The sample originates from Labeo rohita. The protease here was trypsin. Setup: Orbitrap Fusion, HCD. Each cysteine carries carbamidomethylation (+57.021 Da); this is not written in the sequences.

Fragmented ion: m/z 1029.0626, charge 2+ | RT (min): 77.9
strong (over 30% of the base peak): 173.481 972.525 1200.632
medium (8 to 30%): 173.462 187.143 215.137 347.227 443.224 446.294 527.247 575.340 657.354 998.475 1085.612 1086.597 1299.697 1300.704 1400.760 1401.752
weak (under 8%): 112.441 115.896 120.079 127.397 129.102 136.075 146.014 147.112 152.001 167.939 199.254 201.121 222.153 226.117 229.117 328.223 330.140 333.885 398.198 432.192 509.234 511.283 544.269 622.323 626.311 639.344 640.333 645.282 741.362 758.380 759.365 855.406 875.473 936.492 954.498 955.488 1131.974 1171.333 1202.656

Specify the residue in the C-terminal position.
Lysine, symbol K.

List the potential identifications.
TILSNQTVDIPSNVEVSLK (prob. 99%)

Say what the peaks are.
147.112 y1 | 347.227 y3 | 446.294 y4 | 575.340 y5 | 875.473 y8 | 972.525 y9 | 1085.612 y10 | 1200.632 y11 | 1299.697 y12 | 1400.760 y13 | 215.137 b2 | 328.223 b3 | 657.354 b6 | 129.102 y1-H2O | 511.283 b5-H2O | 639.344 b6-H2O | 640.333 b6-NH3 | 741.362 b7-NH3 | 954.498 b9-H2O | 955.488 b9-NH3 | 187.143 a2 | 201.121 LS internal | 229.117 DI internal | 330.140 SNQ internal | 398.198 PSNV internal | 443.224 LSNQ internal | 626.311 PSNVEV internal | 1300.704 y12 13C | 1401.752 y13 13C

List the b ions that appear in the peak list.
b2, b3 and b6.

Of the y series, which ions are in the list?
y1, y3, y4, y5, y8, y9, y10, y11, y12 and y13.